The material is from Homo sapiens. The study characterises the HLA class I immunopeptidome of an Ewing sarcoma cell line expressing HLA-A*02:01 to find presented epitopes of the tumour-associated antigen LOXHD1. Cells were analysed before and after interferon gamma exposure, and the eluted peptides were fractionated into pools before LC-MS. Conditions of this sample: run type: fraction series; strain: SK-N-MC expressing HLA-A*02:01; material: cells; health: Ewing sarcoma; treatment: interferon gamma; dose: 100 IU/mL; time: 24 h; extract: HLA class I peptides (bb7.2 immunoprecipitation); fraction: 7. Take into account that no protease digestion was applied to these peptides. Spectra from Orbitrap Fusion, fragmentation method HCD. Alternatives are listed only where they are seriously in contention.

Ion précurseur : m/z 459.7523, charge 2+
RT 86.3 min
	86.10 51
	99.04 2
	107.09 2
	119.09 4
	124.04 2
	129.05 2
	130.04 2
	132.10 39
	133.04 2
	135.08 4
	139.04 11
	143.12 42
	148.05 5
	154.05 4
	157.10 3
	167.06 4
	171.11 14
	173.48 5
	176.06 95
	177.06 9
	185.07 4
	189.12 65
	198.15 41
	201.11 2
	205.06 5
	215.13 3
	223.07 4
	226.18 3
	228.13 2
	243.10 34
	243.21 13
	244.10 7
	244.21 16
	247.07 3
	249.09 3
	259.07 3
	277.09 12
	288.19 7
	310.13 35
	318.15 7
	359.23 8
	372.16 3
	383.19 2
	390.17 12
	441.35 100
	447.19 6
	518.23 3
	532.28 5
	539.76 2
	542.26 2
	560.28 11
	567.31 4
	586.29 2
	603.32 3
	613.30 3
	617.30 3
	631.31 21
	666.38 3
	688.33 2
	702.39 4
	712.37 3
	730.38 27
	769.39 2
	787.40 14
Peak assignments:
y1 +L	132.10
y2 +G	189.12
y3 +V	288.19
y4 +A	359.23
b2 +GI	171.11
b3 +M[Oxidation]	318.15
b4 +E	447.19
b5 +L	560.28
b6 +A	631.31
b7 +V	730.38
b8 +G	787.40
b4-64	383.19
b5-18	542.26
b6-64	567.31
b6-18	613.30
b7-64	666.38
b7-18	712.37
b8-18	769.39
a2	143.12
a5	532.28
a6	603.32
a7	702.39
int. AVG	228.13
int. IM[Oxidation]E-18	372.16
int. IM[Oxidation]E	390.17
immonium L/I	86.10
Hits:
* GIM[Oxidation]ELAVGL | 99%
Modifications: oxidation on M3; Chemical formula: C40H71N9O13S; Error: +0.9 ppm; Taxon: Homo sapiens